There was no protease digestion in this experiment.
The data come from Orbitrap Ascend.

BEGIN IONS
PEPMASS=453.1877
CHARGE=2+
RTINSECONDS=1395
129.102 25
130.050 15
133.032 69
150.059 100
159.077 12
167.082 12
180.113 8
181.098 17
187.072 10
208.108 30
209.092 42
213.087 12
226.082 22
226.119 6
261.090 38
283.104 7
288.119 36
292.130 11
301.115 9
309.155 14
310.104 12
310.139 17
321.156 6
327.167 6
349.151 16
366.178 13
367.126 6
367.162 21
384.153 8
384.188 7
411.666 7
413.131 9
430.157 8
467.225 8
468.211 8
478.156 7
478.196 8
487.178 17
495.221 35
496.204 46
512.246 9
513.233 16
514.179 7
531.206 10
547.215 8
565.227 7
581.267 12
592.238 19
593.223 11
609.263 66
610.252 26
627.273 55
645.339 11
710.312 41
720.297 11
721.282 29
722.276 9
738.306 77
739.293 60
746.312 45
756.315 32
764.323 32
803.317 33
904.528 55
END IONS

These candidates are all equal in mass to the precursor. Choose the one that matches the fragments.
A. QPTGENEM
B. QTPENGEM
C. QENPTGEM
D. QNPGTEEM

Result: A, QPTGENEM.

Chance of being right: 99%
Labelled peaks: 150.059 -> y1, 159.077 -> internal TG, 187.072 -> internal GE, 208.108 -> b2-18, 209.092 -> b2-17, 226.119 -> b2, 261.090 -> y2-18, 283.104 -> internal GEN-18, 288.119 -> internal TGE, 301.115 -> internal GEN, 309.155 -> b3-18, 310.139 -> b3-17, 327.167 -> b3, 366.178 -> b4-18, 367.162 -> b4-17, 384.188 -> b4, 430.157 -> internal GENE, 495.221 -> b5-18, 496.204 -> b5-17, 513.233 -> b5, 609.263 -> b6-18, 610.252 -> b6-17, 627.273 -> b6, 738.306 -> b7-18, 739.293 -> b7-17, 756.315 -> b7